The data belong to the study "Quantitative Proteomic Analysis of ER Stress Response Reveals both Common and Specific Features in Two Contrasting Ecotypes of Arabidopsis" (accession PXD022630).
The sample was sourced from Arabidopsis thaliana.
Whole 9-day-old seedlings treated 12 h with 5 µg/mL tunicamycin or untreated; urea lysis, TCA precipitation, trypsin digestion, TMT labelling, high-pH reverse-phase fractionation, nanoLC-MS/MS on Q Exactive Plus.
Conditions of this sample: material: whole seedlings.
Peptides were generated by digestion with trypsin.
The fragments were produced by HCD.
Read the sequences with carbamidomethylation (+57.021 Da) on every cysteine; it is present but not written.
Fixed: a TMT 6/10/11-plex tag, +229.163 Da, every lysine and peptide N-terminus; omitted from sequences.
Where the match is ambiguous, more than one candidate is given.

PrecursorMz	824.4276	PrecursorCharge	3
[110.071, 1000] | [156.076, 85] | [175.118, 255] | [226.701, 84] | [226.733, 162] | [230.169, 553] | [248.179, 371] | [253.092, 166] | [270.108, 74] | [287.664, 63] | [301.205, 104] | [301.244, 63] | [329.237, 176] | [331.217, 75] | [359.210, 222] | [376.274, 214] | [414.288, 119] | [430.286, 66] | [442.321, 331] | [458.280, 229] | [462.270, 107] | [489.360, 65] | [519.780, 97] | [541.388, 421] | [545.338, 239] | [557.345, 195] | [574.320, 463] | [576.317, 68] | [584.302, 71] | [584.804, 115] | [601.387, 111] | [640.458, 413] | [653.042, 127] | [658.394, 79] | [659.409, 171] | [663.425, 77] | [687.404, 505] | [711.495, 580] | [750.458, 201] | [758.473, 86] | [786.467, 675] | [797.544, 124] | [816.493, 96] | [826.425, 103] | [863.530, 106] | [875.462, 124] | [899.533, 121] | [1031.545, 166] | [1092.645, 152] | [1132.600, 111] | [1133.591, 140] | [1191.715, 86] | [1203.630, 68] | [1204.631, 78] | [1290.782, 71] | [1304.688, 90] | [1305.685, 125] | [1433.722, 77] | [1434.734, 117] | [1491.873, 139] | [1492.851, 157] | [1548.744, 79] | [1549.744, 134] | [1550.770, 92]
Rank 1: AICIVHN(+0.98)ETATGVTNDISAVR
Confidence in the match: high
Could also be: none close
Modified residues: deamidation on N7; Theoretical neutral mass: 2470.2689 Da; Share of listed intensity explained: 49%; Cleavages seen: 14 of 20; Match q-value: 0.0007; Precursor neutral mass: 2470.261 Da; Order not fixed by the main ion series: G12-V13, T14-D16, I17-V20
Matched peaks:
imm. H	110.071
b5	786.467
intact tag	230.169
b4	687.404
b3	574.320
y1	175.118
y5	545.338
a4	659.409
y10	1031.545
y11 13C	1133.591
y15 13C	1549.744
y13 13C	1305.685
y8	875.462
b2	414.288
y14 13C	1434.734
y11	1132.600
b6++	462.270
b1	301.205
b7++	519.780
y15 13C2	1550.770
y13	1304.688
a5	758.473
y15	1548.744
y12 13C	1204.631
y14	1433.722
b8++	584.302
y12	1203.630